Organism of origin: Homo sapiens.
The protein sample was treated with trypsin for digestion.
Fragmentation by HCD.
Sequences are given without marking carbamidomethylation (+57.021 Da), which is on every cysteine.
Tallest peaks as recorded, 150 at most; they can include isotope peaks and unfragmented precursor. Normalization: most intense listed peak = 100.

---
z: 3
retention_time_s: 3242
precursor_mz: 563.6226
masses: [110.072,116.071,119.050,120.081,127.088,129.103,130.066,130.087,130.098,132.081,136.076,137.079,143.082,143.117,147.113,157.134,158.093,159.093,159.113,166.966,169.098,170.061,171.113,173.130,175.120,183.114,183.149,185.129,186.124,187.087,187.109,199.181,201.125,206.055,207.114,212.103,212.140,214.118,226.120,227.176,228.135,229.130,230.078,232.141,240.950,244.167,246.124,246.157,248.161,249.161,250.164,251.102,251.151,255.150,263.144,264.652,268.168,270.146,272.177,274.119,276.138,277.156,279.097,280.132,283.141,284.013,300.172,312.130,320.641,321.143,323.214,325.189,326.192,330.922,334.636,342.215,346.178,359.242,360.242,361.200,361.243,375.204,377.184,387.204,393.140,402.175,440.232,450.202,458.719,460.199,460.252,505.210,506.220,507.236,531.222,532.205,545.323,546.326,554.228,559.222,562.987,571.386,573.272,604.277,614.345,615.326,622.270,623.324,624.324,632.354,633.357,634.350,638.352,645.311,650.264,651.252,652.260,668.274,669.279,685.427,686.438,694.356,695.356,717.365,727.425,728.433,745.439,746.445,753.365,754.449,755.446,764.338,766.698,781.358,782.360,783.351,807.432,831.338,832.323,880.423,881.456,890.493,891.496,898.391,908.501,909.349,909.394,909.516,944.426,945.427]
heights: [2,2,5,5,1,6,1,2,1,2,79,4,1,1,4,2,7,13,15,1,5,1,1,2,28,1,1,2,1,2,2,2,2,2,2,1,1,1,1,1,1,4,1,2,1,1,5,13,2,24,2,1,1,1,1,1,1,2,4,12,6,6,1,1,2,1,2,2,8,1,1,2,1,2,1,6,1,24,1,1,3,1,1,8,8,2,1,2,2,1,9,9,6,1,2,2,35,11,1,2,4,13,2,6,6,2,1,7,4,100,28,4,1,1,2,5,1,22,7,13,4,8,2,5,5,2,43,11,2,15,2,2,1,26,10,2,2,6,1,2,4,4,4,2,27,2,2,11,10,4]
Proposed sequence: M[Oxidation]KNDYIYLSWLAR
Match probability: 99%
PTMs: oxidation on M1 | Chemical formula: C78H117N19O21S | Calculated monoisotopic mass: 1687.8392 Da | Error: +4.0 ppm | Explained intensity: 71% | From protein: Intraflagellar transport protein 56 (IFT56, A0AVF1) | Taxon: Homo sapiens | Precursor neutral mass: 1687.846 Da | Residues whose order the peaks leave open: M1-K2, N3-D4
What each peak is:
- 175.120: y(1)
- 246.157: y(2)
- 359.242: y(3)
- 545.323: y(4)
- 632.354: y(5)
- 745.439: y(6)
- 908.501: y(7)
- 276.138: b(2)
- 505.210: b(4)
- 668.274: b(5)
- 781.358: b(6)
- 944.426: b(7)
- 158.093: y(1)-NH3
- 229.130: y(2)-NH3
- 342.215: y(3)-NH3
- 264.652: y(4)-NH3(2+)
- 614.345: y(5)-H2O
- 615.326: y(5)-NH3
- 727.425: y(6)-H2O
- 890.493: y(7)-H2O
- 212.140: b(2)-CH4SO
- 604.277: b(5)-CH4SO
- 650.264: b(5)-H2O
- 651.252: b(5)-NH3
- 717.365: b(6)-CH4SO
- 764.338: b(6)-NH3
- 880.423: b(7)-CH4SO
- 753.365: a(6)
- 157.134: internal LA-CO
- 173.130: internal LS-CO
- 183.114: internal LS-H2O
- 185.129: internal LA
- 201.125: internal LS
- 230.078: internal ND
- 246.124: internal SW-CO
- 249.161: internal YI-CO
- 251.102: internal DY-CO
- 272.177: internal WL-CO
- 274.119: internal SW
- 277.156: internal YI
- 279.097: internal DY
- 300.172: internal WL
- 387.204: internal LSW
- 393.140: internal NDY
- 136.076: immonium Y
- 159.093: immonium W
- 137.079: immonium Y iso1
- 250.164: internal YI-CO iso1
- 360.242: y(3) iso1
- 546.326: y(4) iso1
- 633.357: y(5) iso1
- 652.260: b(5)-NH3 iso1
- 669.279: b(5) iso1
- 728.433: y(6)-H2O iso1
- 746.445: y(6) iso1
- 782.360: b(6) iso1
- 891.496: y(7)-H2O iso1
- 945.427: b(7) iso1